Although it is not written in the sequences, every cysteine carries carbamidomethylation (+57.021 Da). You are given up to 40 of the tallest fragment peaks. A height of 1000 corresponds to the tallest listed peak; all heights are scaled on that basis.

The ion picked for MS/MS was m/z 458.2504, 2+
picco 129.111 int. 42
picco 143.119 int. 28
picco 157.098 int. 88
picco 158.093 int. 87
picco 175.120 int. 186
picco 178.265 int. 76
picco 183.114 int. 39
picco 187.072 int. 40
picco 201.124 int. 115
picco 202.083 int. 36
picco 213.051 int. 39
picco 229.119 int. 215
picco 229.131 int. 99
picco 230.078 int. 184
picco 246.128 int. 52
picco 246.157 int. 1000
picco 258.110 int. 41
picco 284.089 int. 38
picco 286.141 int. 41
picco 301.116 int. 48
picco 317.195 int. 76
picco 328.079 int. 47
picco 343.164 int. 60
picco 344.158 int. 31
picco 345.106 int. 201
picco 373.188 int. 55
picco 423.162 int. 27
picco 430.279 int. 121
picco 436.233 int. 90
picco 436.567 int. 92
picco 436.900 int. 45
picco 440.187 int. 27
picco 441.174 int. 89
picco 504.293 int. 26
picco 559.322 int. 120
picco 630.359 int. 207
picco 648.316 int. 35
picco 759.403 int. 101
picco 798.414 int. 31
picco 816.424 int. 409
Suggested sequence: VGEAELAAR
Match confidence: secure, 99%
Formula: C38H66N12O14 | Theoretical neutral mass: 914.4821 Da | Precursor error: +4.5 ppm | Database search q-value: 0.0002 | From protein: Dihydroxy-acid dehydratase (ilvD, Q2K9I7) | Position in protein: 560-568 | Species: Rhizobium etli | Precursor neutral mass: 914.486 Da
Annotation:
157.098,b2
158.093,y1-NH3
175.120,y1
187.072,int(GE)
229.131,y2-NH3
246.157,y2
258.110,int(GEA)
286.141,b3
317.195,y3
430.279,y4
559.322,y5
630.359,y6
759.403,y7
798.414,y8-H2O
816.424,y8

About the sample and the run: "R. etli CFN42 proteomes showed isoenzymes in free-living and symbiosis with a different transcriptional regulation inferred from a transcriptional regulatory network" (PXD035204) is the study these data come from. The material is from Rhizobium etli CFN 42. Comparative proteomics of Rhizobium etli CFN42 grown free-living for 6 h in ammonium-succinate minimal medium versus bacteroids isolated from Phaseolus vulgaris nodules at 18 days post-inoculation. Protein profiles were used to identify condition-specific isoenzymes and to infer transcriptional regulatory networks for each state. The sample: strain: CFN42; material: bacteroids from root nodules; setting: symbiosis with Phaseolus vulgaris; time: 18 days post-inoculation. The sample was digested using trypsin. The spectra come from LTQ, and fragmentation was by HCD.